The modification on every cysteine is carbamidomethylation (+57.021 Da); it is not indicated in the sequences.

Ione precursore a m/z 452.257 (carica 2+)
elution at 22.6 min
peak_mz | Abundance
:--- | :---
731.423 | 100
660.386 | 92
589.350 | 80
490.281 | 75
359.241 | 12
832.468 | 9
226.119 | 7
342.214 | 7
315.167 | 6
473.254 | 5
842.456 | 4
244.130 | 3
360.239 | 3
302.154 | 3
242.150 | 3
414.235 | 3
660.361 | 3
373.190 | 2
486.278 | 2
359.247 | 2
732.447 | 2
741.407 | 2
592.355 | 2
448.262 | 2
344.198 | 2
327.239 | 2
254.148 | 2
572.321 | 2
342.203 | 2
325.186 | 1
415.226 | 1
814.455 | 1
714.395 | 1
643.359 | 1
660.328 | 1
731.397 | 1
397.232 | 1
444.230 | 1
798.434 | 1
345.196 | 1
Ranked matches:
#1 ATAAVMLAR (prob. 0.99)
Chemical formula: C38H70N12O11S
Explained intensity: 92%
Backbone bonds with an ion: 6 of 8
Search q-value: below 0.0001
Source protein: Twin-arginine translocation signal domain protein (BruAb1_0518, Q57EM5)
Position in protein: 108-116
Protein's organism: Brucella abortus
Observed mass: 902.499 Da
Stretches of unproven order: L7-R9
Peak assignments: y3 at 359.24 | y4 at 490.28 | y5 at 589.35 | y6 at 660.39 | y7 at 731.42 | y8 at 832.47 | b3 at 244.13 | b4 at 315.17 | b5 at 414.24 | y3-NH3 at 342.21 | y4-NH3 at 473.25 | y5-NH3 at 572.32 | y6-NH3 at 643.36 | y7-NH3 at 714.40 | y8-H2O at 814.46 | b3-H2O at 226.12 | internal AAV at 242.15 | internal AVM at 302.15 | internal VML at 344.20 | internal AAVM at 373.19

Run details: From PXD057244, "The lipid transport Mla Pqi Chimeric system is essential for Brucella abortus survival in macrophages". This one is from Brucella abortus. Sample conditions: material: cell lysate; extract: Strep-tag affinity pull-down of MpcA (MagStrep XT beads). The peptides come from proteins digested with trypsin. The spectra were recorded on timsTOF Pro.